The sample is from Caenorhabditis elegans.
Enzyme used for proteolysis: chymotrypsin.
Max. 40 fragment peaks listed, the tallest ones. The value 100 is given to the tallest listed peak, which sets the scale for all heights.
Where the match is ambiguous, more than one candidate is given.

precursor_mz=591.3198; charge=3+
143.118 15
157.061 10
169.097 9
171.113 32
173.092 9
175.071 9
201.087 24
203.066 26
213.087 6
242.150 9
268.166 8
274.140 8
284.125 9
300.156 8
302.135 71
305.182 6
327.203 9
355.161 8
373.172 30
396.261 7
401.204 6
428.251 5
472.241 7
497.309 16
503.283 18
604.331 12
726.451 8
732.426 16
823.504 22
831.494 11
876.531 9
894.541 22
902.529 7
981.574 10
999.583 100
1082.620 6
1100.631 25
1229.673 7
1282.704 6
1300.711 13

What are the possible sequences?
1. SDVAVAETPAVKTPTKAS | 99%

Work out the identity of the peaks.
143.118,int(VA-CO)
169.097,int(PA)
171.113,int(VA)
173.092,int(AE-CO)
175.071,a2
201.087,int(AE)
203.066,b2
242.150,int(AVA)
268.166,int(PAV)
274.140,a3
284.125,b3-H2O
300.156,int(VAE)
302.135,b3
305.182,y3
327.203,int(KTP)
355.161,b4-H2O
373.172,b4
396.261,int(PAVK)
401.204,int(VAET)
428.251,int(KTPT)
472.241,b5
497.309,int(PAVKT)
503.283,y5
604.331,y6
732.426,y7
831.494,y8
902.529,y9
981.574,y10-H2O
999.583,y10
1082.620,y11-H2O
1100.631,y11
1229.673,y12
1282.704,y13-H2O
1300.711,y13